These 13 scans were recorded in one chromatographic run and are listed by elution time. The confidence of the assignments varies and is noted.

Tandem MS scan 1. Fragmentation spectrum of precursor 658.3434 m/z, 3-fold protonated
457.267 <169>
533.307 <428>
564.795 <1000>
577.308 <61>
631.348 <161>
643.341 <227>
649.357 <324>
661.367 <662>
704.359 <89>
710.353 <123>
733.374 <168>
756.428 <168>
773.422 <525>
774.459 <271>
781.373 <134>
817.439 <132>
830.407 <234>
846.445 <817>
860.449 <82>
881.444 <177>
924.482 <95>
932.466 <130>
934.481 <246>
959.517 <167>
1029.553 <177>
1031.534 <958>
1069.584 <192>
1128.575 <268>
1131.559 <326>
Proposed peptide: no peptide assigned

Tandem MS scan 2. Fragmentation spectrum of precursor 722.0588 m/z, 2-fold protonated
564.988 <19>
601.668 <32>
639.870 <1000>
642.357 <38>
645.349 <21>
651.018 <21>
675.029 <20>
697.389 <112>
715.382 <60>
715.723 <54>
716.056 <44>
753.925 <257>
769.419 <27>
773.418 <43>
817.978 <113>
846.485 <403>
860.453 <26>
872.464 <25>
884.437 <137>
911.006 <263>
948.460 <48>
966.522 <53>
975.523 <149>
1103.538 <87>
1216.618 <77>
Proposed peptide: unassigned

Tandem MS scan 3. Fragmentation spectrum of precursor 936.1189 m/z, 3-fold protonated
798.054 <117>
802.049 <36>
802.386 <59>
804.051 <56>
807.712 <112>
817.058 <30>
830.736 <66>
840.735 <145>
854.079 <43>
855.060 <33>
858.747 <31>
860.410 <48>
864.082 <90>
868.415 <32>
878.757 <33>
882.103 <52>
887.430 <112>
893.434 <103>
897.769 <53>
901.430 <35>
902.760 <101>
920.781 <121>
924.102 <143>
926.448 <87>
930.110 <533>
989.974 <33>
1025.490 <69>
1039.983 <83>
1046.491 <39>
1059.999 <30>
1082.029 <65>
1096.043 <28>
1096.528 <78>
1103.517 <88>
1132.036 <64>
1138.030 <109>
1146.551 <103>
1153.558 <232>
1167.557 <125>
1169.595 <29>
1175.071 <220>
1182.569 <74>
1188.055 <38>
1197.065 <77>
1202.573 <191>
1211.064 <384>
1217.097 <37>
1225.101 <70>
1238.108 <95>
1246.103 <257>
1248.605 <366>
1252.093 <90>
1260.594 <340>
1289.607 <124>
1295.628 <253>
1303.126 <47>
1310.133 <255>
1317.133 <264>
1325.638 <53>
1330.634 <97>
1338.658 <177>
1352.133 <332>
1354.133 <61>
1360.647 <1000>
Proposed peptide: unidentified

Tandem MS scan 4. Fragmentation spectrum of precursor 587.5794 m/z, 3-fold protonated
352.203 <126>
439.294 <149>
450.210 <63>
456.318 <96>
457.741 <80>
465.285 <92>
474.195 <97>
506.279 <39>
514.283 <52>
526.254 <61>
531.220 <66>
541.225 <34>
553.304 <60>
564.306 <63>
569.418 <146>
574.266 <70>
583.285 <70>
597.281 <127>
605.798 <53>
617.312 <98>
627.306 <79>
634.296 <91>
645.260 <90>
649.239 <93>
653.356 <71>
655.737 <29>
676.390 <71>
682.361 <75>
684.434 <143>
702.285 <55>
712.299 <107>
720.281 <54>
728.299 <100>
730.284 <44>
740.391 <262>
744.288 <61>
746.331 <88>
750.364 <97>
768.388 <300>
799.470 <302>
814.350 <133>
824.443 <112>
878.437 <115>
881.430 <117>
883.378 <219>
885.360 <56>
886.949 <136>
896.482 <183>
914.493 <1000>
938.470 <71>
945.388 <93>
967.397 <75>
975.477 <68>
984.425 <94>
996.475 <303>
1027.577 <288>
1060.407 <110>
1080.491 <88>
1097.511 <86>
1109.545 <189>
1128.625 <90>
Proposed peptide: unknown

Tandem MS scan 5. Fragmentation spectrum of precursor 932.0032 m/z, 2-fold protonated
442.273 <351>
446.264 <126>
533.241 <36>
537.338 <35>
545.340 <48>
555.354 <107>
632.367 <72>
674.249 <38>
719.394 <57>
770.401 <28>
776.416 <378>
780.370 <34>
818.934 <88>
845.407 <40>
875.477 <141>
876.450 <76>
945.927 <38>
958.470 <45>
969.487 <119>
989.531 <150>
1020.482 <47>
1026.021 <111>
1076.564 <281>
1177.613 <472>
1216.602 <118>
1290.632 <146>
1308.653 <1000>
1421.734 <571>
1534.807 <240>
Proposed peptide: no peptide assigned

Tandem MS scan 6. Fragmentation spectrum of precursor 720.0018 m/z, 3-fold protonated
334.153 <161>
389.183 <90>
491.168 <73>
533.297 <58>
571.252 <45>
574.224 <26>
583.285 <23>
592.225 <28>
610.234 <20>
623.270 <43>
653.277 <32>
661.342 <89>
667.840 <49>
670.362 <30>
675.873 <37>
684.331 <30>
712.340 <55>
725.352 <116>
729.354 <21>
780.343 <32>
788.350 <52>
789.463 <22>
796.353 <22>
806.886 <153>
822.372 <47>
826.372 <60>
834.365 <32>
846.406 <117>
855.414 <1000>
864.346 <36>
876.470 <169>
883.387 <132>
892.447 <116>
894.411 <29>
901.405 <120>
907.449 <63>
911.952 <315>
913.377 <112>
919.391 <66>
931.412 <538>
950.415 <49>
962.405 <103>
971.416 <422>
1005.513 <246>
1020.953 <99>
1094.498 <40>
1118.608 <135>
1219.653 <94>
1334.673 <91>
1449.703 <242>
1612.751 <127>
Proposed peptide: no confident match

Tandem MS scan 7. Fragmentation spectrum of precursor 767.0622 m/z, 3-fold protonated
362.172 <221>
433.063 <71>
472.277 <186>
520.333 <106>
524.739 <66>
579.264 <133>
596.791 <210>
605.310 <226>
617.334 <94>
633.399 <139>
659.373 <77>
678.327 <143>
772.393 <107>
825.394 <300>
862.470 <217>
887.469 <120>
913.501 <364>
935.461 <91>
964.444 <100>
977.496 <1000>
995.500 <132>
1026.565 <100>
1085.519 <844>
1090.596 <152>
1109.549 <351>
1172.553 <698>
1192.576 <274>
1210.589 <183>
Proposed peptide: unidentified

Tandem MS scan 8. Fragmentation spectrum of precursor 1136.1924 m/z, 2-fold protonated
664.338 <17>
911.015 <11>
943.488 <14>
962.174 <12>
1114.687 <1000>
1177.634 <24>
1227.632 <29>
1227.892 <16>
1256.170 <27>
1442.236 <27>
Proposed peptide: no peptide assigned

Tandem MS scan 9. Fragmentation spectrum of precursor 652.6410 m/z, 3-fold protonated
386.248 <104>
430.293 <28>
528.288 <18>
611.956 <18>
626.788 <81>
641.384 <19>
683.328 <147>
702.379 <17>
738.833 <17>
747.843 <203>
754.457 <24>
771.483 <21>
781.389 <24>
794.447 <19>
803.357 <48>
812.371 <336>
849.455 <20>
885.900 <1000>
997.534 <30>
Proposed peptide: GKFC[Carbamidomethyl]WDRQPDWSAFR - 0.50
Peak annotations:
  738.833 b11²⁺
  803.357 y12-H2O²⁺
  812.371 y12²⁺
  885.900 y13²⁺

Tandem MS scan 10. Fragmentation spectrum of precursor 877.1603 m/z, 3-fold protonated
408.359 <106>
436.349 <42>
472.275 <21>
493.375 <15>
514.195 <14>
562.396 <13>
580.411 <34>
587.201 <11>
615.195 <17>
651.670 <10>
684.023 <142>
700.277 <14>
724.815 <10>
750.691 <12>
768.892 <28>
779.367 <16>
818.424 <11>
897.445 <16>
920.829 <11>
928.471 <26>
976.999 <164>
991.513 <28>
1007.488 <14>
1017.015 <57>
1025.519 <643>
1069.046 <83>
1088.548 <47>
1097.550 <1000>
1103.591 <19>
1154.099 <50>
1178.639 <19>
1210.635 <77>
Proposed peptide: unknown

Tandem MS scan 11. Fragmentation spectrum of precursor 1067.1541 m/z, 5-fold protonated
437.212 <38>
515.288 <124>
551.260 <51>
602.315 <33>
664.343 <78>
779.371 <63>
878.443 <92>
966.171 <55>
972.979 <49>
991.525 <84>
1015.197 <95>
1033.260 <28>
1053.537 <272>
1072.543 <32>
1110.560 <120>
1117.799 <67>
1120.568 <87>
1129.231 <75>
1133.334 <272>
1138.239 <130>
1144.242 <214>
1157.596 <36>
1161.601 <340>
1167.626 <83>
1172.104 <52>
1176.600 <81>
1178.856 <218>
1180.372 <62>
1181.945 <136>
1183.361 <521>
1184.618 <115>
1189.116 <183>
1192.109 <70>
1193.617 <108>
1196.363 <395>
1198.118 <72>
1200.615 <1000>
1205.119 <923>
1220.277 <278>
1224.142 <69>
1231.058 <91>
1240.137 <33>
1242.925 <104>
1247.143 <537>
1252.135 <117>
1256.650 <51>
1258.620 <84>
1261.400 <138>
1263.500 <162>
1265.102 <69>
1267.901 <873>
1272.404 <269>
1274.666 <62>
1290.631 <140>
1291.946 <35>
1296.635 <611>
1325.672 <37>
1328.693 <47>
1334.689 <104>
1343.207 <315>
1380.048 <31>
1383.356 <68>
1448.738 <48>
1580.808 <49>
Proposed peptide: no confident match

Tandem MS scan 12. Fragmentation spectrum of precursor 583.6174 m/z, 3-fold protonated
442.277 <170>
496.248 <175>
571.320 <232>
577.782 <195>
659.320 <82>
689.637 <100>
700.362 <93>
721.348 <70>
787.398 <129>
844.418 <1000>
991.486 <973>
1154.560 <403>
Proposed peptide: no peptide assigned

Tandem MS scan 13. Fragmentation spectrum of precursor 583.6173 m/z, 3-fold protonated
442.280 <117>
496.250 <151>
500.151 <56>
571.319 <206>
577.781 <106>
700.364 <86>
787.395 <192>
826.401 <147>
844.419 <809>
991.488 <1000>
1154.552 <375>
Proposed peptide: VMQDHFHWPHMKR - 0.35
Peak annotations:
  496.250 y7²⁺
  571.319 y4
  991.488 y7

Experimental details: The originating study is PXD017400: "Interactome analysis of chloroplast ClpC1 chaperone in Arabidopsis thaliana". The sample analysed here came from Arabidopsis thaliana. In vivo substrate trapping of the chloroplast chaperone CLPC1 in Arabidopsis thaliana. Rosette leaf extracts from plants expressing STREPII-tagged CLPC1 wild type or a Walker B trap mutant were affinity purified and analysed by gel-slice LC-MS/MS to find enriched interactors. The sample: material: rosette leaf, StrepTactin affinity eluate. Enzyme used for proteolysis: trypsin. Measurements were performed with Q Exactive as the instrument.